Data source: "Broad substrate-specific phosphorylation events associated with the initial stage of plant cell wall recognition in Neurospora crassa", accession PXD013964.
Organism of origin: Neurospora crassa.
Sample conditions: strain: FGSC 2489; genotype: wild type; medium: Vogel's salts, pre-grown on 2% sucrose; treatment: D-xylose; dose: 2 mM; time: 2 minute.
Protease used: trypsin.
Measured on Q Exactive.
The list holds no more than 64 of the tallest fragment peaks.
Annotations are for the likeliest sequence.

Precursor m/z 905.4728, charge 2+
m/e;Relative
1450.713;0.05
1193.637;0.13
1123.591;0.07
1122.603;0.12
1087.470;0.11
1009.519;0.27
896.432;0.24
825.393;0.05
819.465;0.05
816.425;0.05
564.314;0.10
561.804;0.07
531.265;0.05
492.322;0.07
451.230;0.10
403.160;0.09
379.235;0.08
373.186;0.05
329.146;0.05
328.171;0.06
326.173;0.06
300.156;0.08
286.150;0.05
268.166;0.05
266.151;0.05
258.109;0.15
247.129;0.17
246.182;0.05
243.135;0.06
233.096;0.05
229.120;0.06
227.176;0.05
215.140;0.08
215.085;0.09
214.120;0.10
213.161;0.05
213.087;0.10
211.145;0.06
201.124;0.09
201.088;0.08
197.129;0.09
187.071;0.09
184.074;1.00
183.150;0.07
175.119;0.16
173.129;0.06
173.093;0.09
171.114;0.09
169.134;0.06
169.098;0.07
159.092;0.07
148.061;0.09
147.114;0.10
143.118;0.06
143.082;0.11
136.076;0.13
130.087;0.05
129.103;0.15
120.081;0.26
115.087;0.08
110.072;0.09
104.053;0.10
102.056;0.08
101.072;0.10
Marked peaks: 102.056: E immonium, 104.053: M immonium, 110.072: H immonium, 148.061: y1, 173.093: b2, 229.120: y2-H2O, 247.129: y2, 258.109: AEG internal, 300.156: EGL internal, 329.146: AAEG internal, 451.230: ALEH internal, 561.804: b11++, 825.393: b8, 896.432: b9, 1009.519: b10, 1122.603: b11, 1193.637: b12
Call: TAMAALEHALLAAEGLVE
Confidence: probable
Modified residues: none | Molecular formula: C79H132N20O26S | Monoisotopic mass: 1808.9342 Da | Precursor mass error: -1.8 ppm | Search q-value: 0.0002 | From protein: Nuclear protein (NCU02406, Q7S478) | Position in protein: 902-919 | Observed mass: 1808.931 Da | Residues whose order the peaks leave open: T1-A2, M3-H8, A13-L16